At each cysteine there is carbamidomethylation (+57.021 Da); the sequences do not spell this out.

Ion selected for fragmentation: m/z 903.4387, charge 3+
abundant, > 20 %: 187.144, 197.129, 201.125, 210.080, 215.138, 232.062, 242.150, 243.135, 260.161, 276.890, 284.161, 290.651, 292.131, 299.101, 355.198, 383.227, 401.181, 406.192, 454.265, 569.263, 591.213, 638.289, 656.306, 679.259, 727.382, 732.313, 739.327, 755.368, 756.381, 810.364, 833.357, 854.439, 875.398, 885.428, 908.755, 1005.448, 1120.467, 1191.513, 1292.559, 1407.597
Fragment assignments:
| m/z | ion |
|---|---|
| 299.101 | b3-NH3 |
| 406.192 | y3 |
| 732.313 | y5 |
| 833.357 | y6 |
| 1005.448 | y8 |
| 1120.467 | y9 |
| 1191.513 | y10 |
| 1292.559 | y11 |
| 1407.597 | y12 |
Assignment: SNNQVFLKIASVDTADTATYYCAR
Conf.: strong
PTMs: only the fixed ones
Elemental formula: C117H182N32O40S
Calculated mass: 2707.2912 Da
Mass error: +1.1 ppm
Cleavages seen: 8 of 23
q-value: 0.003
Cleavage: one end was not made by the enzyme
Order not shown by the fragments: S1-V12, T17-A18, C22-R24

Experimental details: Sampled organism(s): Mus musculus. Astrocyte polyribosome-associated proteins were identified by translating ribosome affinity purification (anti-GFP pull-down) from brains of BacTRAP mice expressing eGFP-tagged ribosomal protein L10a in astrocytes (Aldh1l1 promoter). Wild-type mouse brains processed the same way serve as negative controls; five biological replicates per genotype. The proteins were cleaved with trypsin. Instrument: Q Exactive HF, HCD.